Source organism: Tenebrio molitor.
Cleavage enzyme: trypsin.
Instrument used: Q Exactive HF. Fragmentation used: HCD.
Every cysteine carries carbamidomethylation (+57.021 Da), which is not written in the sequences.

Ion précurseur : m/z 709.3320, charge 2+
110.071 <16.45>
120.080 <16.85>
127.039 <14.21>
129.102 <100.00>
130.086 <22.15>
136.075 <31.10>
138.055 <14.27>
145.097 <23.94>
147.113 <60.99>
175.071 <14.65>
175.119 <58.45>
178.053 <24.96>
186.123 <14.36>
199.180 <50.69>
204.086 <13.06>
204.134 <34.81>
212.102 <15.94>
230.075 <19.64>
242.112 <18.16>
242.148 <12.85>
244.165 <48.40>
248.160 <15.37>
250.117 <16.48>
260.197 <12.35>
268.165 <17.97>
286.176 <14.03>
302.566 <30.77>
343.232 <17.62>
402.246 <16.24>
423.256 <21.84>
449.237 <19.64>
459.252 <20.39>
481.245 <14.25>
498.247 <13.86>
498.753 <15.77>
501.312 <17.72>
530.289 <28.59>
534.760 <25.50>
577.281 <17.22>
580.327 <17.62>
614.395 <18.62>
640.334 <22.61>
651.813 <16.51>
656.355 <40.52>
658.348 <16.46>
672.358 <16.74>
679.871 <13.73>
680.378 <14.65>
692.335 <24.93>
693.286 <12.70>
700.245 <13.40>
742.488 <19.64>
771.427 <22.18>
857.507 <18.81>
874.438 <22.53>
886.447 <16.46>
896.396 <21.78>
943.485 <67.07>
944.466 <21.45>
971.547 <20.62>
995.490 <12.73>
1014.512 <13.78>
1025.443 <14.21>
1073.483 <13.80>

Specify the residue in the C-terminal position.
Lysine, symbol K.

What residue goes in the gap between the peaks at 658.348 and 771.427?
The match is leucine or isoleucine (L/I): gap 113.079, residue mass 113.084.

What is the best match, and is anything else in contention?
SSDNAGDLQAGGTPK - 99%

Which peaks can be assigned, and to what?
129.102: y1-H2O, 130.086: y1-NH3, 147.113: y1, 175.071: b2, 244.165: y2, 459.252: y5, 498.753: y11-H2O^2+, 530.289: y6, 640.334: y7-H2O, 658.348: y7, 771.427: y8, 886.447: y9, 943.485: y10, 1014.512: y11

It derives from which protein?
Unconventional myosin-Va (GEV33_012539, A0A8J6H1X1), residues 1823 to 1837.